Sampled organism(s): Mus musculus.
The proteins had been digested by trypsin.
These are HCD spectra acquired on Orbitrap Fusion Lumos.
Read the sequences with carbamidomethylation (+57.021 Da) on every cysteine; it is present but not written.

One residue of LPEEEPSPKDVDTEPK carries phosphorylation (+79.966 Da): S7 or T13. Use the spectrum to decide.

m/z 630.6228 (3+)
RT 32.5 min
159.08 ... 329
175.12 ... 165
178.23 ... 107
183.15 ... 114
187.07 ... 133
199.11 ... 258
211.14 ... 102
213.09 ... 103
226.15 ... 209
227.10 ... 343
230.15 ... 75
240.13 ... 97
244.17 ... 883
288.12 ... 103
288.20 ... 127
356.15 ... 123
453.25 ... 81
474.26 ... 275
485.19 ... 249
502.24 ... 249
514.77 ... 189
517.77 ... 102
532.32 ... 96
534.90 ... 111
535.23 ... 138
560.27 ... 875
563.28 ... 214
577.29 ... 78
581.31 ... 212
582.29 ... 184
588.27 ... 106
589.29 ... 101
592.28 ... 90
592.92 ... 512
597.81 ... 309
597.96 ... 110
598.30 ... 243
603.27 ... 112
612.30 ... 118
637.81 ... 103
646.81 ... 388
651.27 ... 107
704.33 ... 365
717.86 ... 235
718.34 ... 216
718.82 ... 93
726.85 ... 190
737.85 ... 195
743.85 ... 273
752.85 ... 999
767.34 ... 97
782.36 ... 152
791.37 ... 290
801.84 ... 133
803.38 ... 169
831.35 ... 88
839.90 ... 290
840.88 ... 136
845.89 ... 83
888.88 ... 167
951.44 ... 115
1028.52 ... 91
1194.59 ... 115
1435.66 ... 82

Supporting ion data: y4+ at 474.26, y9++ at 514.77 and y7+ at 803.38. Fit: S7, not T13. The modification sits at S7, so the peptide is LPEEEPS(+79.97)PKDVDTEPK.

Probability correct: 99%
Explained peaks: 183.15 a2+, 211.14 b2+, 226.15 y2-H2O+, 244.17 y2+, 356.15 int. PEE, 474.26 y4+, 485.19 int. PEEE, 514.77 y9++, 535.23 b9-H2O++, 589.29 y5+, 592.92 y15+++, 597.81 y11-H3PO4++, 597.96 prec-H3PO4+++, 726.85 y13-H3PO4++, 791.37 y14-H3PO4++, 803.38 y7+, 831.35 y14-H2O++, 839.90 y15-H3PO4++, 888.88 y15++, 1028.52 y9+, 1194.59 y11-H3PO4+